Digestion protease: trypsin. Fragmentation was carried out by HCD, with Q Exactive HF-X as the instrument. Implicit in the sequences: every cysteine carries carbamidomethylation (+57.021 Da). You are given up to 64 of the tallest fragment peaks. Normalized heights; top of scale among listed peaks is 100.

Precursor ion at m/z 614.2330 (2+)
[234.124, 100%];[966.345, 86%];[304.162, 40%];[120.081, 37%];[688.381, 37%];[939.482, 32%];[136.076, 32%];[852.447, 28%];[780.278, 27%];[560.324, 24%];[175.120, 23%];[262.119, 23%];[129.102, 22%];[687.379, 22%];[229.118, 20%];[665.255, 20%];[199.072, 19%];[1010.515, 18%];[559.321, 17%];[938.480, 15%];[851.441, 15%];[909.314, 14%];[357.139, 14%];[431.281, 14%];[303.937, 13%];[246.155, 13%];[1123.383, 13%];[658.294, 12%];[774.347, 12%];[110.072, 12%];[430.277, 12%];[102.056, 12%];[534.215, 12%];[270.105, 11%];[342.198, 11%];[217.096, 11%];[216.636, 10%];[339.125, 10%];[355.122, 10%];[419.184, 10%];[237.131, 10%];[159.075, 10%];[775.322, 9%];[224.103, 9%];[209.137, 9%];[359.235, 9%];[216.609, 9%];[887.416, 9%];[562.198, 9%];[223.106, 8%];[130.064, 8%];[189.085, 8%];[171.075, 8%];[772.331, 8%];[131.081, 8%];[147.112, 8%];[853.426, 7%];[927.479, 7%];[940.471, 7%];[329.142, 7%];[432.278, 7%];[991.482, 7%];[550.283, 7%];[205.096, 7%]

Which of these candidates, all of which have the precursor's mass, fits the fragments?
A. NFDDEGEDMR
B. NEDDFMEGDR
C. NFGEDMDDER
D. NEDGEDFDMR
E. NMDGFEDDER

C: NFGEDMDDER.

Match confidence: 99%
Labelled peaks:
102.056 immonium E
120.081 immonium F
175.120 y_1
234.124 a_2
262.119 b_2
304.162 y_2
419.184 y_3
534.215 y_4
665.255 y_5
780.278 y_6
909.314 y_7
966.345 y_8